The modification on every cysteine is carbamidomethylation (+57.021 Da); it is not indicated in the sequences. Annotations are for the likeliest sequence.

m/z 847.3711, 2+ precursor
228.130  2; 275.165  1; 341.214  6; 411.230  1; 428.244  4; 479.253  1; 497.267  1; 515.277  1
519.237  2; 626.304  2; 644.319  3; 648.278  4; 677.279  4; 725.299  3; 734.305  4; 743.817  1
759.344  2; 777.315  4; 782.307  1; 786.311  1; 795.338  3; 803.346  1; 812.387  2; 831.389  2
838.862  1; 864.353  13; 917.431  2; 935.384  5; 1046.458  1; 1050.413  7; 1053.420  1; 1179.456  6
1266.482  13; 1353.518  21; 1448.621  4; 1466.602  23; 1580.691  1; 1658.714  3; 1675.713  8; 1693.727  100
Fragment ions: 275.165 y2 +QK, 519.237 y4 +DE, 648.278 y5 +E, 777.315 y6 +E, 864.353 y7 +S, 935.384 y8 +A, 1050.413 y9 +D, 1179.456 y10 +E, 1266.482 y11 +S, 1353.518 y12 +S, 1466.602 y13 +I, 228.130 b2 +NI, 341.214 b3 +I, 428.244 b4 +S, 515.277 b5 +S, 644.319 b6 +E, 759.344 b7 +D, 1046.458 b10 +ASE, 725.299 y13-NH3(2+), 497.267 b5-H2O, 626.304 b6-H2O, 838.862 prec-NH3(2+), 1693.727 prec
Peptide: NIISSEDASEEDEQK (confident, 99%)
Mods: none
Chemical formula: C67H108N18O33
Precursor mass error: -2.9 ppm
Intensity explained: 85%
Backbone bonds with an ion: 11 of 14
Protein: Vacuolar protein sorting-associated protein (PDIGIT_LOCUS3501, A0A9W4U7I2)
Neutral mass: 1692.728 Da
Residues whose order the peaks leave open: N1-I2, D12-E13, Q14-K15

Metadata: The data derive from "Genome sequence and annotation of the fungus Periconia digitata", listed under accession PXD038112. Species sampled: Periconia digitata. Experimental condition: strain: Y3 (CNCM I-4278); material: mycelium. For digestion, trypsin was used. The mass spectrometer was timsTOF Pro.